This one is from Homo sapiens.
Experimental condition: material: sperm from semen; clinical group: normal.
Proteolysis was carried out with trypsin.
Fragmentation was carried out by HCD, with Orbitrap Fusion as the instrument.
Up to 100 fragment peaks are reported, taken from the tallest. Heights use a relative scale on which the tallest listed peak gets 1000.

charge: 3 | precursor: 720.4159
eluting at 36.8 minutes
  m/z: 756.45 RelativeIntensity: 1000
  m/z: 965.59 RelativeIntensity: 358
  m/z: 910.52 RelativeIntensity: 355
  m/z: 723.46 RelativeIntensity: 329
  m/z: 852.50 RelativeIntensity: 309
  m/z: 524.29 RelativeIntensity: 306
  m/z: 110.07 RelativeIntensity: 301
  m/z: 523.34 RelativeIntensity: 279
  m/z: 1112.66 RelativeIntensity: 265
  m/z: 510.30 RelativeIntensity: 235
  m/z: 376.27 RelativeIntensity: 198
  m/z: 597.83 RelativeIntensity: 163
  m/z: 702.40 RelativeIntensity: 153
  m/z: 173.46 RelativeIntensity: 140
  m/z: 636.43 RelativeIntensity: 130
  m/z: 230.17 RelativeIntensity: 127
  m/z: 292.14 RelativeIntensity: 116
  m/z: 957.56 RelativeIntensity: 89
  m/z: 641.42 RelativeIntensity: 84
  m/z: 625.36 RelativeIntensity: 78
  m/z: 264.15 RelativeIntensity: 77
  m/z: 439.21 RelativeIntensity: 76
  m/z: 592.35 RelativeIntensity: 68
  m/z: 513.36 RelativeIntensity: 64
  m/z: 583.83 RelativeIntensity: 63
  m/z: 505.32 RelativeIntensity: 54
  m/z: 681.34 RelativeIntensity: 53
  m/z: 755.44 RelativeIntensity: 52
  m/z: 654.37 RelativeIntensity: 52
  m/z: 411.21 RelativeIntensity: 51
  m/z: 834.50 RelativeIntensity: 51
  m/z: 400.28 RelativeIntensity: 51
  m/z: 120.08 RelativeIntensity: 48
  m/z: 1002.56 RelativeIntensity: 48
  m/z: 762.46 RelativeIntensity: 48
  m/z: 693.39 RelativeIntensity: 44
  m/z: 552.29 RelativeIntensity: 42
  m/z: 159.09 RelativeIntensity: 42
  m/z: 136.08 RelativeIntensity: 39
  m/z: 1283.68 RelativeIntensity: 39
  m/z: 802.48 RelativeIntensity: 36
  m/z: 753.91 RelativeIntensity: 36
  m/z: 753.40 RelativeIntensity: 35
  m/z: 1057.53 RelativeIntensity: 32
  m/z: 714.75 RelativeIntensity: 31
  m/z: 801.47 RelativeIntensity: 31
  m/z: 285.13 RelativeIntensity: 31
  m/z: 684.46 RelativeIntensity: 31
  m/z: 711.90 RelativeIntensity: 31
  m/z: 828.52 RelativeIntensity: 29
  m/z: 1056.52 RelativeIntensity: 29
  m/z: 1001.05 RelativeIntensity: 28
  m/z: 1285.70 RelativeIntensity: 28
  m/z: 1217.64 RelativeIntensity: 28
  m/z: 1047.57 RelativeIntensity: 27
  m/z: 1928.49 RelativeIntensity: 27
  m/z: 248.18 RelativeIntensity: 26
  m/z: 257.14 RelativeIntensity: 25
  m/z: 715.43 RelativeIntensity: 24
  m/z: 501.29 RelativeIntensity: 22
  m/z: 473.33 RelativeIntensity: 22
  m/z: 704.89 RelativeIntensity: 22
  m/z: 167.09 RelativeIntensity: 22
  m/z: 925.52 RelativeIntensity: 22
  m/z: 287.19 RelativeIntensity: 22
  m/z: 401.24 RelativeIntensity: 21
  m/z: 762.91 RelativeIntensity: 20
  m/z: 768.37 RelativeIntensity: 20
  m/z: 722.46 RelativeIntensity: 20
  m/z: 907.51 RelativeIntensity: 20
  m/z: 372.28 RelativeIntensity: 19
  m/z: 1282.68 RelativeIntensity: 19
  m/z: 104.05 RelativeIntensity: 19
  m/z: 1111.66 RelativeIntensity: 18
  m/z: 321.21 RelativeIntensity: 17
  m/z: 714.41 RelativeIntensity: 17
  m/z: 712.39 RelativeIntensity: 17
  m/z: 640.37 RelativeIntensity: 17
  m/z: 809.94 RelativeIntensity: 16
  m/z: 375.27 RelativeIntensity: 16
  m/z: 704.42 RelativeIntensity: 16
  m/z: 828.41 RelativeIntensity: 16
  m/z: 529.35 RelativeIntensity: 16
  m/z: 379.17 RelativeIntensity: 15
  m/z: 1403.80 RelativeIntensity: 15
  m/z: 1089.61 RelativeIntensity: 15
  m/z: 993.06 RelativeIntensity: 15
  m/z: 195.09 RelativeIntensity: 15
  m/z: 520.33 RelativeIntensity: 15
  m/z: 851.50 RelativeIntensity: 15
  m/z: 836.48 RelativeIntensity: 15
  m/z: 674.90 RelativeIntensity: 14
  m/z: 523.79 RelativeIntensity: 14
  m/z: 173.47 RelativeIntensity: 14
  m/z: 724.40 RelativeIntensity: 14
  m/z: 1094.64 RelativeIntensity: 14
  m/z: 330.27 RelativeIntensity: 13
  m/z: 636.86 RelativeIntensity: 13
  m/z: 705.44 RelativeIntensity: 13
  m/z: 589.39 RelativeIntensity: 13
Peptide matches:
1. (+229.16)-GLLQDPGHFLESLFK(+229.16), 0.99
Elemental formula: C96[13C]8H161N21[15N]2O26; Error: +3.1 ppm; Explained intensity: 73%; Cleavages seen: 13 of 14; Protein match: Dynein axonemal heavy chain 1 (DNAH1, Q9P2D7); Protein positions: 2984-2998; Precursor neutral mass: 2158.226 Da
Explained peaks: 376.27 = y1 | 523.34 = y2 | 636.43 = y3 | 723.46 = y4 | 852.50 = y5 | 965.59 = y6 | 1112.66 = y7 | 625.36 = y8++ | 1403.80 = y10 | 702.40 = y10++ | 287.19 = b1 | 400.28 = b2 | 513.36 = b3 | 641.42 = b4 | 756.45 = b5 | 910.52 = b7 | 1047.57 = b8 | 524.29 = b8++ | 597.83 = b9++ | 654.37 = b10++ | 834.50 = y5-H2O | 1094.64 = y7-H2O | 693.39 = y10-H2O++ | 836.48 = b6-NH3 | 753.40 = b12-H2O++ | 809.94 = b13-H2O++ | 372.28 = a2 | 714.41 = prec-H2O+++ | 714.75 = prec-NH3+++ | 167.09 = internal-GH-CO | 195.09 = internal-GH | 257.14 = internal-HF-CO | 285.13 = internal-HF | 292.14 = internal-PGH | 439.21 = internal-PGHF | 552.29 = internal-PGHFL | 681.34 = internal-PGHFLE | 110.07 = imm(H) | 120.08 = imm(F) | 230.17 = whole tag | 753.91 = b12-H2O++ 13C